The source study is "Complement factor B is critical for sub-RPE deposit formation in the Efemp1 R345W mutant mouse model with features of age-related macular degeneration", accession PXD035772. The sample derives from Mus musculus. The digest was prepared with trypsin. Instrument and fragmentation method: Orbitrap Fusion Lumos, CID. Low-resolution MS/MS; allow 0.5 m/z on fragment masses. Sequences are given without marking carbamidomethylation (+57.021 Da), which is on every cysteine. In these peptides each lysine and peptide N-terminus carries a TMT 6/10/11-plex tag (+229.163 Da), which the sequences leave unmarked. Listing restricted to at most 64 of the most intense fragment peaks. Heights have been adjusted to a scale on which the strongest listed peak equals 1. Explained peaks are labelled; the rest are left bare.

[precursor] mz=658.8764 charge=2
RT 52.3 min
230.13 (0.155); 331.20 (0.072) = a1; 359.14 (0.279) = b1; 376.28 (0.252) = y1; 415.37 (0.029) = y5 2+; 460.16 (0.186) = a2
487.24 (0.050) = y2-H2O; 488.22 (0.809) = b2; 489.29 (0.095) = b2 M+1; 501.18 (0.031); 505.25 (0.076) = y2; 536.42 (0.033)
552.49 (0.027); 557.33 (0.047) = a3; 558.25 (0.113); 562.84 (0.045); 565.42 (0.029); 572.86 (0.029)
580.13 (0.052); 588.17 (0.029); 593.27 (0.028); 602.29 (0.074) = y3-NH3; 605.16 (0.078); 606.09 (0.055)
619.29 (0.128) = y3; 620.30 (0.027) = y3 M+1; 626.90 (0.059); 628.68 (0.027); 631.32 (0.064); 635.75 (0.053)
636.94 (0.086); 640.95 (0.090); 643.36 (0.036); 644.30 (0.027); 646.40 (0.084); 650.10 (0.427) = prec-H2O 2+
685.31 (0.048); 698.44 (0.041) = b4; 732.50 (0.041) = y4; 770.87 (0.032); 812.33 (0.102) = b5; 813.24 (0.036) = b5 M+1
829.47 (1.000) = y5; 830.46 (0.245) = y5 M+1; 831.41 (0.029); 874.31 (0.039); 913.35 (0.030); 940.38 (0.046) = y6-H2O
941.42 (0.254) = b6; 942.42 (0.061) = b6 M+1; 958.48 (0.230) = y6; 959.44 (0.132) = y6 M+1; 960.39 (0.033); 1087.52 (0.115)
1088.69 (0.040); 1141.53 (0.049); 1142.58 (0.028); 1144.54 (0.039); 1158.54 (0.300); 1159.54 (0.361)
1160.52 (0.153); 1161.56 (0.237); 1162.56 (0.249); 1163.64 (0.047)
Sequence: EEPLNEK
Conf.: 98%
Next best: -
Mods: only the fixed ones; Monoisotopic mass: 1315.7389 Da; Share of listed intensity explained: 61%; Backbone bonds with an ion: 6 of 6; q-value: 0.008; Protein match: Mitochondrial inner membrane m-AAA protease component AFG3L2 (Afg3l2, Q8JZQ2); Location: 793-799; Organism: Mus musculus; Residues the ladder does not order: none